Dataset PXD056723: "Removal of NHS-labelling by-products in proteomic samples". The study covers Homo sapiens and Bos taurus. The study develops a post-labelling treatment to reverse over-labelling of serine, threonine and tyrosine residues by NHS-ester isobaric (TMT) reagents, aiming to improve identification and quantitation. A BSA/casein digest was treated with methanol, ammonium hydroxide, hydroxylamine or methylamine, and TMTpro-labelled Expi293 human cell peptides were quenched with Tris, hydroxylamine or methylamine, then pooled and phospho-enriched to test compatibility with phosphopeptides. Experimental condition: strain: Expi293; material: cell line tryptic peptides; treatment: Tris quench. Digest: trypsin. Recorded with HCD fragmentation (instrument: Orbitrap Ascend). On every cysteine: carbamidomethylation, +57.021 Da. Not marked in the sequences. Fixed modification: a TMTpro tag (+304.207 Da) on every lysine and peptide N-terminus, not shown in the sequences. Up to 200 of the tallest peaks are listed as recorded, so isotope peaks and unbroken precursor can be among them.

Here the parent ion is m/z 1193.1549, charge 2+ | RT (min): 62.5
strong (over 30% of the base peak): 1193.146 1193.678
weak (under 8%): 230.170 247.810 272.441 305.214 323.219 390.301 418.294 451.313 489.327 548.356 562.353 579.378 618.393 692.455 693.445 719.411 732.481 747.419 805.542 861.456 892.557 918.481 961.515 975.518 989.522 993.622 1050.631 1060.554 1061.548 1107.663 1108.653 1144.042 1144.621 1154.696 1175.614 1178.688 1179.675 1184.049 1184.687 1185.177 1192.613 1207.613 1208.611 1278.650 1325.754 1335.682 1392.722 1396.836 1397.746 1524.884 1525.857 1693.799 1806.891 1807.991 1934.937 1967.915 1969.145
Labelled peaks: 451.313 = y1; 579.378 = y2; 692.455 = y3; 805.542 = y4; 892.557 = y5; 993.622 = y6; 1050.631 = y7; 1107.663 = y8; 1178.688 = y9; 1325.754 = y10; 1396.836 = y11; 1524.884 = y13; 418.294 = b1; 489.327 = b2; 747.419 = b4; 861.456 = b5; 918.481 = b6; 989.522 = b7; 1060.554 = b8; 1207.613 = b9; 1278.650 = b10; 1335.682 = b11; 1392.722 = b12; 562.353 = y2-NH3; 975.518 = y17-H2O^2+; 390.301 = a1; 305.214 = intact tag; 1061.548 = b8 isotope; 1208.611 = b9 isotope
Peptide call: IAEENGAAFAGGTSLIQK (99%)
Modified residues: only the fixed ones
Molecular formula: C93[13C]14H175N23[15N]4O33
Calculated monoisotopic mass: 2384.3197 Da
Cleavages seen: 16 of 17
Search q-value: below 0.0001
Protein's organism: Homo sapiens
Neutral mass: 2384.295 Da
Order not fixed by the main ion series: none